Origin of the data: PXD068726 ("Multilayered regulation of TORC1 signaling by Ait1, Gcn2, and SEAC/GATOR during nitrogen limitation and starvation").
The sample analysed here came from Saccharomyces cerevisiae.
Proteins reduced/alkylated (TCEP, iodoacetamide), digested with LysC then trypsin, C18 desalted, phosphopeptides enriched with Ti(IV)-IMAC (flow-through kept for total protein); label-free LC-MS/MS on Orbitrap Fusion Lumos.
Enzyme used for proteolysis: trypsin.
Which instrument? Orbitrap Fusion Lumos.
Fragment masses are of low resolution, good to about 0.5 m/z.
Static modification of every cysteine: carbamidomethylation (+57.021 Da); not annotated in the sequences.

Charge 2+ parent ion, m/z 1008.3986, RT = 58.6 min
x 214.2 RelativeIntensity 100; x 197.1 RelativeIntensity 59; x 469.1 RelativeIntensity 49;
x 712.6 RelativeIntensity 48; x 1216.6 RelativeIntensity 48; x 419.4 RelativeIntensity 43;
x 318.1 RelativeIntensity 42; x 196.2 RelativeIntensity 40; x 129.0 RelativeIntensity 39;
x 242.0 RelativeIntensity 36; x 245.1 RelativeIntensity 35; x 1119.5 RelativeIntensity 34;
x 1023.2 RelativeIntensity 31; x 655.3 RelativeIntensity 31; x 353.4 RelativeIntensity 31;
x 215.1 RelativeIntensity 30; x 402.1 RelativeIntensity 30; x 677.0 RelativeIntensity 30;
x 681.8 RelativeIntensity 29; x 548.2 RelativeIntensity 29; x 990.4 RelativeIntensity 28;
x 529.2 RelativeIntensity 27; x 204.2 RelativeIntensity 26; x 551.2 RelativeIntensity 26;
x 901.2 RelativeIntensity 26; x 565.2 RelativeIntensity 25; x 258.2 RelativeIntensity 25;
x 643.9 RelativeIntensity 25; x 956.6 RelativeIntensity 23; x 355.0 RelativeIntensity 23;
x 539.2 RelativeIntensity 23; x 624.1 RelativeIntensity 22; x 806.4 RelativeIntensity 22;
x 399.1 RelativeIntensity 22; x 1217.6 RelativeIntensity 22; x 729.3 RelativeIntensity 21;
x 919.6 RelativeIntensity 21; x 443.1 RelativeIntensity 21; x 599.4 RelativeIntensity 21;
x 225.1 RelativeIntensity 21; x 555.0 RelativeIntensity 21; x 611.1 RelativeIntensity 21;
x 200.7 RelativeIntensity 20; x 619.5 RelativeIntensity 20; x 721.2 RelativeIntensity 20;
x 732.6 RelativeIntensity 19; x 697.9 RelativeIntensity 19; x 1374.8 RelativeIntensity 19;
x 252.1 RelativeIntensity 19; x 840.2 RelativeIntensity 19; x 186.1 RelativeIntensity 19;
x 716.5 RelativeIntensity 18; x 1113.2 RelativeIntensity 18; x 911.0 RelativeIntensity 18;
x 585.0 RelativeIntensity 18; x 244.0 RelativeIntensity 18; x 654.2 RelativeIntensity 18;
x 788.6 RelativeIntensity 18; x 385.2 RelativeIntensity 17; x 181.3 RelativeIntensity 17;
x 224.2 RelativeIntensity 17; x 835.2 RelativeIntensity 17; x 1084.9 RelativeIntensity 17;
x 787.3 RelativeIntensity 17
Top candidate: QIEDAQNES[Phospho]DEEETNGK
Confidence: 99%
Monoisotopic mass: 2014.7641 Da; Error: +9.2 ppm; Matched intensity: 32%; Bonds covered: 6 of 16
Peak assignments: y1-H2O+ (129.0); y2-H2O+ (186.1); y2+ (204.2); a2+ (214.2); b2-H2O+ (224.2); b2-NH3+ (225.1); b2+ (242.0); y3+ (318.1); y4+ (419.4); b4-NH3+ (469.1); a5+ (529.2); b5-H2O+ (539.2); y5+ (548.2); y7+ (806.4); y9-H3PO4+ (990.4); y10-H3PO4+ (1119.5)